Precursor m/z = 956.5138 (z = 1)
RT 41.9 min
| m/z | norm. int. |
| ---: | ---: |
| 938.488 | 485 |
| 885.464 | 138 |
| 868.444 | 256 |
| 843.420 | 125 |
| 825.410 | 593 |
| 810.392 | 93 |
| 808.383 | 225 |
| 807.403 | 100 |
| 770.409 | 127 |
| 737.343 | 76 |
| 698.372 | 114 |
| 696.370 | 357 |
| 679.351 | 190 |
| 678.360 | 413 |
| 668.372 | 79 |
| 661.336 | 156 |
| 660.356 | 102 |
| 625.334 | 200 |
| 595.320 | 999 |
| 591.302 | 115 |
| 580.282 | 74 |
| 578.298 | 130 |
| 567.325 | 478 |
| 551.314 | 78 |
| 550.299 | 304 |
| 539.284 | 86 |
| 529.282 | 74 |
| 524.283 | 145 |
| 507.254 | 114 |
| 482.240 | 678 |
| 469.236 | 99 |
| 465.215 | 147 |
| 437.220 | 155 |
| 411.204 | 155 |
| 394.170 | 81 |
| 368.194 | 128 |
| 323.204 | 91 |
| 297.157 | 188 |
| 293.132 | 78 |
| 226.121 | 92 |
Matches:
  APQANLTEL [very strong, 99%]
Mods: none; Elemental formula: C41H69N11O15; Calculated monoisotopic mass: 955.4975 Da; Explained intensity: 77%; Bonds covered: 7 of 8; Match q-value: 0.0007; Species: Homo sapiens; Observed mass: 955.507 Da; Order not shown by the fragments: P2-Q3
Annotated peaks: 226.121 [int(PQ)], 297.157 [b(3)+], 368.194 [b(4)+], 411.204 [int(PQAN)], 465.215 [b(5)-NH3+], 482.240 [b(5)+], 524.283 [int(PQANL)], 567.325 [a(6)+], 578.298 [b(6)-NH3+], 595.320 [b(6)+], 625.334 [int(PQANLT)], 660.356 [y(6)+], 668.372 [a(7)+], 678.360 [b(7)-H2O+], 679.351 [b(7)-NH3+], 696.370 [b(7)+], 770.409 [y(7)-H2O+], 807.403 [b(8)-H2O+], 808.383 [b(8)-NH3+], 825.410 [b(8)+], 868.444 [y(8)-NH3+], 885.464 [y(8)+], 938.488 [precursor-H2O+]

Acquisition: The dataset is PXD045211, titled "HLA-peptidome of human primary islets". Sample species: Homo sapiens. Conditions of this sample: material: pancreatic islets; clinical group: non-diabetic donor; treatment: none (untreated); extract: HLA class I-bound peptides (W6/32 immunoprecipitation). Data were acquired on peptides that had not been treated with a protease. Note that the instrument was timsTOF SCP.